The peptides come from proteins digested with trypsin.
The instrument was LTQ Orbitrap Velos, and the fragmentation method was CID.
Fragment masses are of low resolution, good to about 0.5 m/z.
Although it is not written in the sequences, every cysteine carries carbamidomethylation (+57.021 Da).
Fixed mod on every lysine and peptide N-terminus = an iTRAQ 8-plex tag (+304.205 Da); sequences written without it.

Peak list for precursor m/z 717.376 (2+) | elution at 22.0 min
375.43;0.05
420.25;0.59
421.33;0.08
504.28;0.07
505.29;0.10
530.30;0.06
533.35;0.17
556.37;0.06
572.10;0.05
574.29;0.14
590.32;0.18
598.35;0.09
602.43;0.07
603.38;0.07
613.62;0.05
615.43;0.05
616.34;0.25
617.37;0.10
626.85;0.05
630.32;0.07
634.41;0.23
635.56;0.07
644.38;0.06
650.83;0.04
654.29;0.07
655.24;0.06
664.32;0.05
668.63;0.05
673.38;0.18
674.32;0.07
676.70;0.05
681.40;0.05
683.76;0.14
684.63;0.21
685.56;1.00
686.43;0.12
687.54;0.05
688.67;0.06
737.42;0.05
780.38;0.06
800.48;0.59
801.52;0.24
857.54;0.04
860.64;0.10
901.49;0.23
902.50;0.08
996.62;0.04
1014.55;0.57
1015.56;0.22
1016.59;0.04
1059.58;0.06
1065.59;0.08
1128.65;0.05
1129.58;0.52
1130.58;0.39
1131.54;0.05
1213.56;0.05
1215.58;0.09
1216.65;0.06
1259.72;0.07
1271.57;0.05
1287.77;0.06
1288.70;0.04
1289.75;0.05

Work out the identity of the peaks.
* 574.29 = y5
* 800.48 = y7
* 901.49 = y8
* 1014.55 = y9
* 420.25 = b1
* 533.35 = b2
* 634.41 = b3
* 860.64 = b5
* 1059.58 = b7
* 1259.72 = b9
* 556.37 = y5-H2O
* 996.62 = y9-H2O
* 616.34 = b3-H2O
* 505.29 = a2
* 421.33 = b1 M+1
* 617.37 = b3-H2O M+1
* 635.56 = b3 M+1
* 801.52 = y7 M+1
* 902.50 = y8 M+1
* 1015.56 = y9 M+1

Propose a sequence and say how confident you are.
#1 DLTPEQAAER, confident

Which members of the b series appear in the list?
b1, b2, b3, b5, b7 and b9.